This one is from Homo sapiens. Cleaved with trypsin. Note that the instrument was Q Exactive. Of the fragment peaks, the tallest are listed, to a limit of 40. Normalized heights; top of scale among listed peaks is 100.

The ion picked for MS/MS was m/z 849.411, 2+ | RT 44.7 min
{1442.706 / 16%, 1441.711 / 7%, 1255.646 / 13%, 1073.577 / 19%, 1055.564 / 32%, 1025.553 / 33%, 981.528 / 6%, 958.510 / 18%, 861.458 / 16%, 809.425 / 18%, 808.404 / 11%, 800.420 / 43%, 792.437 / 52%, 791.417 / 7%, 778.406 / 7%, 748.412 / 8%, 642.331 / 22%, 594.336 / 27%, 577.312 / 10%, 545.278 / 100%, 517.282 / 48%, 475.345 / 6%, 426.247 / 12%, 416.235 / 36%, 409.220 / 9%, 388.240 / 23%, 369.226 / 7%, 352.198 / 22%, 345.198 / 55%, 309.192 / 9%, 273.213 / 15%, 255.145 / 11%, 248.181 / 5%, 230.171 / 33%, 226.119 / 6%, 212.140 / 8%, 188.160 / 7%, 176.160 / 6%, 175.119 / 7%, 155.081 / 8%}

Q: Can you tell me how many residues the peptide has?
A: Peptide length = 14 residues.

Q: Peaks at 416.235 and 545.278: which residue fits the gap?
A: The gap equals 129.043 and corresponds to glutamate (E), which has a residue mass of 129.043.

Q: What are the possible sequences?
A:
- (tmt)-DAEPPS(ph)PTPAGPPR | firm, 98%

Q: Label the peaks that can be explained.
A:
155.081 → internal-GP
175.119 → y1+
226.119 → internal-PAG
230.171 → tag ion
255.145 → y2-NH3+
345.198 → b1+
352.198 → y3-NH3+
369.226 → y3+
388.240 → a2+
409.220 → y4-NH3+
416.235 → b2+
426.247 → y4+
517.282 → a3+
545.278 → b3+
577.312 → y6-NH3+
594.336 → y6+
642.331 → b4+
792.437 → y8+
800.420 → p-H3PO4++
808.404 → b6-H3PO4+
861.458 → y9-H3PO4+
958.510 → y10-H3PO4+
1055.564 → y11-H3PO4+
1255.646 → y13-H3PO4+

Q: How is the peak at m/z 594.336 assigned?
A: The peak at m/z 594.336 belongs to y6+, i.e. the last 6 residues (PAGPPR), charge 1+.